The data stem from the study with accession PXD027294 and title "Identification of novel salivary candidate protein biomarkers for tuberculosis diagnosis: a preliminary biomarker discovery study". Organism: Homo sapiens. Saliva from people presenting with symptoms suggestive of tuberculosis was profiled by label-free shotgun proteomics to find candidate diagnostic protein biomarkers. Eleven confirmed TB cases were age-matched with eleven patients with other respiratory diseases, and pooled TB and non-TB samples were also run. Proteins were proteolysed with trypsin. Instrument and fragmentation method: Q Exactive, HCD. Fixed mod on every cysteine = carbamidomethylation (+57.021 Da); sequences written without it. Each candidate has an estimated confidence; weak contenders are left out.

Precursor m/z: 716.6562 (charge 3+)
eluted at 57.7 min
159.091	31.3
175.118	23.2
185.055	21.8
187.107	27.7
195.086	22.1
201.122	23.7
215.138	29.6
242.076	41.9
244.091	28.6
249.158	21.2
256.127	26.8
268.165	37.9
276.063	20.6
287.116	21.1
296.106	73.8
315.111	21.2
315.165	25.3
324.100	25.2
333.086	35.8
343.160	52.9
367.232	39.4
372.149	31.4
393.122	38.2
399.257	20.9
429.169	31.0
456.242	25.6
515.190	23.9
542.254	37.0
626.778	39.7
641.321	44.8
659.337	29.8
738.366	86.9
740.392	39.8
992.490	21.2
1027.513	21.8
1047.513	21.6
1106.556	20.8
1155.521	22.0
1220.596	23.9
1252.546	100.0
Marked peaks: 641.321 [y5+], 738.366 [y6+ +P], 1252.546 [y11+], 626.778 [y11++], 324.100 [b2+ +CY], 187.107 [y2-NH3+], 393.122 [b3-H2O+], 296.106 [a2+], 268.165 [internal LPG], 315.111 [internal PGC], 367.232 [internal VLPG], 515.190 [internal PGCAE], 159.091 [immonium W]
Interpretation: CYSVSSVLPGCAEPWNHGK - fairly high
Modified residues: only the fixed ones
Chemical formula: C93H138N26O29S2
Calculated mass: 2146.9564 Da
Intensity explained: 44%
Bonds covered: 4 of 18
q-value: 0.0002
Protein match: Immunoglobulin heavy constant alpha 1 (IGHA1, P01876)
Termini: one end was not made by the enzyme
Order not fixed by the main ion series: C1-Y2, S3-L8, P9-E13, W15-K19